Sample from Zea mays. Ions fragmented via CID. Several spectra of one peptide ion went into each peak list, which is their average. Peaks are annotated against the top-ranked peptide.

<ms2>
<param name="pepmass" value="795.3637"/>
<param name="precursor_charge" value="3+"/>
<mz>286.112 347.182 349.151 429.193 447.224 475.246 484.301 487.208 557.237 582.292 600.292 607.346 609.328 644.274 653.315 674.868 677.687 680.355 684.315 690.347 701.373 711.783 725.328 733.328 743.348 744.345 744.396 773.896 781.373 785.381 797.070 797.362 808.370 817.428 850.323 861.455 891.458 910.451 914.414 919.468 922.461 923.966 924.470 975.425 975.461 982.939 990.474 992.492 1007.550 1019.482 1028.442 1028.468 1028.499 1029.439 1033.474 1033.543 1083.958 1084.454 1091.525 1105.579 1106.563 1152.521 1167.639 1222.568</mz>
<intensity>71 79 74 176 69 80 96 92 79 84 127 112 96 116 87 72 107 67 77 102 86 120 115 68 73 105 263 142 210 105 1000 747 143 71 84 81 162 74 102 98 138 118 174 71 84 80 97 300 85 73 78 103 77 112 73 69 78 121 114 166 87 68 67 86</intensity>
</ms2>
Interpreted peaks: 347.182 y3; 607.346 y5; 744.396 y6; 891.458 y7; 1033.543 y9; 914.414 y16(2+); 982.939 y17(2+); 349.151 b3; 557.237 b5; 644.274 b6; 743.348 b7; 711.783 b13(2+); 1083.958 b19(2+); 725.328 b7-H2O; 1084.454 b19(2+) iso1
Suggested sequence: GQYAHSVGC[Carbamidomethyl]FDEAAFHFLEAK (confidence 0.99)
PTMs: carbamidomethylation on C9; Chemical formula: C108H150N28O32S; Intensity explained: 20%; Cleavages seen: 12 of 20